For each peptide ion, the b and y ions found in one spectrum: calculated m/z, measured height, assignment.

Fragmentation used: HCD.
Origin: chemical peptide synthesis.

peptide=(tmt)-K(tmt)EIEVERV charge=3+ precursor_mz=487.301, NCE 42
118.086 5 y1
274.187 19 y2
294.218 8 b1²⁺
358.739 39 b2²⁺
403.230 19 y3
415.281 24 b3²⁺
479.802 100 b4²⁺
502.298 15 y4
529.337 27 b5²⁺
593.858 29 b6²⁺
631.341 10 y5
744.425 9 y6
873.468 7 y7
958.597 3 b4

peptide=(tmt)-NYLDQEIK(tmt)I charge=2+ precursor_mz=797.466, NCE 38
344.213 79 b1
489.360 64 y2
507.276 52 b2
602.444 36 y3
620.361 32 b3
731.486 14 y4
731.919 27 b8²⁺
735.387 100 b4
859.545 45 y5
863.446 23 b5
974.572 25 y6
992.489 47 b6
1087.656 12 y7
1105.573 21 b7
1250.719 11 y8

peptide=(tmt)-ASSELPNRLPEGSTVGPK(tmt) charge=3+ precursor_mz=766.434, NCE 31
301.207 35 b1
376.276 14 y1
388.239 14 b2
473.328 47 y2
475.271 9 b3
530.350 86 y3
542.801 72 b8²⁺
550.811 26 y9²⁺
599.343 42 b9²⁺
604.314 81 b4
607.353 7 y10²⁺
629.418 26 y4
685.404 7 y11²⁺
712.391 98 b11²⁺
717.398 91 b5
740.901 9 b12²⁺
742.425 12 y12²⁺
784.418 12 b13²⁺
790.952 51 y13²⁺
817.498 9 y6
834.941 30 b14²⁺
847.494 100 y14²⁺
874.520 63 y7
884.476 44 b15²⁺
912.015 12 y15²⁺
912.986 44 b16²⁺
928.494 5 b7
955.531 23 y16²⁺
961.513 5 b17²⁺
999.047 60 y17²⁺
1003.562 7 y8
1084.595 5 b8
1100.615 74 y9
1213.699 23 y10
1423.774 5 b11
1767.944 5 b15
1824.965 2 b16

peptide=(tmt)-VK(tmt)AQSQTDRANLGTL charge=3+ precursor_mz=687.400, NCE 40
132.102 56 y1
233.150 57 y2
290.171 5 y3
329.239 84 b1
343.752 65 b2²⁺
379.270 47 b3²⁺
443.300 100 b4²⁺
486.816 38 b5²⁺
550.845 50 b6²⁺
601.369 28 b7²⁺
658.882 84 b8²⁺
686.497 10 b2
736.933 7 b9²⁺
744.436 66 y7
757.534 4 b3
772.451 7 b10²⁺
829.473 29 b11²⁺
859.463 13 y8
866.481 26 y14²⁺
885.592 6 b4
886.015 8 b12²⁺
914.526 15 b13²⁺
960.511 16 y9
1088.569 11 y10
1175.601 27 y11
1303.660 12 y12
1316.757 4 b8
1374.697 18 y13

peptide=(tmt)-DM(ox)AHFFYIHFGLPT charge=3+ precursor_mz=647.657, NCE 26
217.118 100 y2
330.202 5 y3
350.668 23 b4²⁺
424.202 13 b5²⁺
497.736 6 b6²⁺
534.292 3 y5
579.268 14 b7²⁺
635.810 11 b8²⁺
700.329 3 b4
704.339 19 b9²⁺
777.874 11 b10²⁺
806.384 49 b11²⁺
862.926 70 b12²⁺
947.499 4 y8
1094.567 5 y9
1157.529 3 b7
1241.635 4 y10
1270.613 5 b8

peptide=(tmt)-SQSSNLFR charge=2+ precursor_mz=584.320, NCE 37
175.119 100 y1
317.202 11 b1
322.187 6 y2
435.271 4 y3
445.261 14 b2
532.293 19 b3
549.314 5 y4
619.325 21 b4
636.346 10 y5
723.378 13 y6
733.368 92 b5
846.452 39 b6
851.437 12 y7

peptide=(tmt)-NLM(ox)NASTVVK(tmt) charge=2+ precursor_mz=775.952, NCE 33
344.213 79 b1
376.276 100 y1
457.297 54 b2
475.344 46 y2
574.413 24 y3
604.333 10 b3
675.460 21 y4
718.376 12 b4
762.492 33 y5
789.413 11 b5
833.529 21 y6
876.445 5 b6
947.572 20 y7
977.492 8 b7
1076.561 10 b8
1094.608 5 y8
1175.629 7 b9
1207.692 3 y9

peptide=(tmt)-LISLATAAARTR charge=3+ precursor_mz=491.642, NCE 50
175.119 32 y1
252.156 1 y4²⁺
276.167 12 y2
287.675 2 y5²⁺
323.193 2 y6²⁺
343.254 100 b1
373.717 2 y7²⁺
409.236 2 y8²⁺
456.338 59 b2
503.305 2 y4
509.294 1 y10²⁺
543.370 78 b3
574.342 3 y5
645.379 3 y6
656.454 17 b4
727.492 7 b5
746.427 3 y7
817.464 3 y8
930.548 1 y9
1017.580 1 y10

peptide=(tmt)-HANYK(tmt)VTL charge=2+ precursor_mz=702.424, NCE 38
233.150 4 y2
367.229 100 b1
438.266 49 b2
536.819 100 b5²⁺
552.309 38 b3
586.353 68 b6²⁺
636.877 35 b7²⁺
689.476 35 y4
715.372 33 b4
852.539 23 y5
966.582 41 y6
1037.619 71 y7
1072.630 5 b5

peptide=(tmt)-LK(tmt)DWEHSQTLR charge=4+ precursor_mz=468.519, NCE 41
175.119 22 y1
288.203 5 y2
343.254 4 b1
350.760 4 b2²⁺
371.204 4 y6²⁺
389.251 13 y3
408.273 100 b3²⁺
423.245 3 b6³⁺
452.255 2 b7³⁺
501.313 20 b4²⁺
517.309 12 y4
565.834 34 b5²⁺
604.341 39 y5
634.364 2 b6²⁺
741.400 9 y6
815.539 3 b3
870.443 2 y7
1001.618 1 b4
1056.522 1 y8

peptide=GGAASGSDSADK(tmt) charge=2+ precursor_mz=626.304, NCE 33
186.087 72 b3
257.124 25 b4
344.156 15 b5
376.276 70 y1
491.303 60 y2
562.340 47 y3
649.372 76 y4
764.399 67 y5
851.431 42 y6
908.452 100 y7
995.484 74 y8